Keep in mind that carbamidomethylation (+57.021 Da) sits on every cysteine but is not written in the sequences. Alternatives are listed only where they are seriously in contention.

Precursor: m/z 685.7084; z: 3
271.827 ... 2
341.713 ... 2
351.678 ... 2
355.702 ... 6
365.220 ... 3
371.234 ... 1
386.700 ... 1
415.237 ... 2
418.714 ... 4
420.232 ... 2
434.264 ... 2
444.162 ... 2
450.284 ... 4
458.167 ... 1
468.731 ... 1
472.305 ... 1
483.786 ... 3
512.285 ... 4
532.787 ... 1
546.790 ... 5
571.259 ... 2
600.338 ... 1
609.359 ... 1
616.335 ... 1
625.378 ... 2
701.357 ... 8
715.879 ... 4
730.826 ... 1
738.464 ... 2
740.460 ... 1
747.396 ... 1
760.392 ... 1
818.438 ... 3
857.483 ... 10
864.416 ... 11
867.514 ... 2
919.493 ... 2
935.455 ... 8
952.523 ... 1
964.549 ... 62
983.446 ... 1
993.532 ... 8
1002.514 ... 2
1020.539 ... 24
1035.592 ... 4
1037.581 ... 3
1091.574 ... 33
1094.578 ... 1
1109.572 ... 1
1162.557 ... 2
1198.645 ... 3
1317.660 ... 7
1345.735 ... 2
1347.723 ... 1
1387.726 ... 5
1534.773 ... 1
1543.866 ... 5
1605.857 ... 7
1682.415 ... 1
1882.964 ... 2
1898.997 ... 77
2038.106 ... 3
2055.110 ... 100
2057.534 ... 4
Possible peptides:
- RHPYFYAPELLFFAKR: fairly confident, 85%
Mods: none; Formula: C102H143N25O21; Residues whose order the peaks leave open: H2-F5, P8-L11, F13-R16
Assignments: 571.26 [PYFY internal] | 600.34 [PELLF internal] | 701.36 [b5+] | 864.42 [b6+] | 935.46 [b7+] | 1387.73 [b11+] | 1534.77 [b12+] | 1899.00 [y15+] | 2055.11 [parent+]

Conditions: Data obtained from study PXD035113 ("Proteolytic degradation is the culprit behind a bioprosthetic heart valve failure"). Taxonomy: Homo sapiens. The sample was digested using trypsin. The experiment used maXis as its mass spectrometer.